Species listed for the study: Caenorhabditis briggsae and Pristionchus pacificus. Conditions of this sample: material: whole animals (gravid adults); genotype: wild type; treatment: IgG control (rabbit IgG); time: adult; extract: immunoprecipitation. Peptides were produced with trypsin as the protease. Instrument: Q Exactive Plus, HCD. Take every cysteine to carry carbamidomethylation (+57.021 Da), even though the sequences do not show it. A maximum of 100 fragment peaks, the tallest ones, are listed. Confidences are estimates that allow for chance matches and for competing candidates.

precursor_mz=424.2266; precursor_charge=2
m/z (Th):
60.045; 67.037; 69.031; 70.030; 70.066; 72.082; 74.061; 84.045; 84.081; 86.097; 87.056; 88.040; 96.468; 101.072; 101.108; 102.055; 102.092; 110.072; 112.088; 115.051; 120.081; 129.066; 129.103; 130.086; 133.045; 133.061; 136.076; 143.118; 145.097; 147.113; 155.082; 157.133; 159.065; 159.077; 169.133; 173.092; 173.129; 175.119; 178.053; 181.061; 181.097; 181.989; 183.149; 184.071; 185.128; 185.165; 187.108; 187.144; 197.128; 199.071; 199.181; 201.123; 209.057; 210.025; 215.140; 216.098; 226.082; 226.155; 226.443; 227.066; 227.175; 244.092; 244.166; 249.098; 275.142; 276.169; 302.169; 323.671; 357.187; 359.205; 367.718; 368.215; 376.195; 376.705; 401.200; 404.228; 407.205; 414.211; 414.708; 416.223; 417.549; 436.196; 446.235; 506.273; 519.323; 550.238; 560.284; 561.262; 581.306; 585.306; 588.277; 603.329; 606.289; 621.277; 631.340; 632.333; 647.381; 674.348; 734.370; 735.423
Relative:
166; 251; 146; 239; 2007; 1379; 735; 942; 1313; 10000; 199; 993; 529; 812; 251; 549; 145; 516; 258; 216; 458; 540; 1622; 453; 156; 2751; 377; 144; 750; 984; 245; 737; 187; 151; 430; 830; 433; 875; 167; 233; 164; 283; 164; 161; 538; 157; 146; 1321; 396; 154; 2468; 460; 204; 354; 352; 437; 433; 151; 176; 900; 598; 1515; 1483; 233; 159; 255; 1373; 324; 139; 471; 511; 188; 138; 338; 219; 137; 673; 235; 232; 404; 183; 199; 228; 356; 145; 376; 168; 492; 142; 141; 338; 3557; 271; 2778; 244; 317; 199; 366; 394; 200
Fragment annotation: Imm-L/I 86.097, y5 621.277, a2 199.181, y1 175.119, Imm-T 74.061, b2 227.175, y6 734.370, y4 550.238, Imm-R-NH3 112.088, y2 276.169, y3 436.196, Imm-N 87.056
Putative peptide: LLANCTR - confident
Mods: only the fixed ones
Theoretical neutral mass: 846.4382 Da
Cleavages seen: 6 of 6
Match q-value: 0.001
Protein: Uncharacterized protein (WBGene00104062, A0A2A6CIN4)
Location: 136-142
Neutral mass: 846.439 Da
Stretches of unproven order: none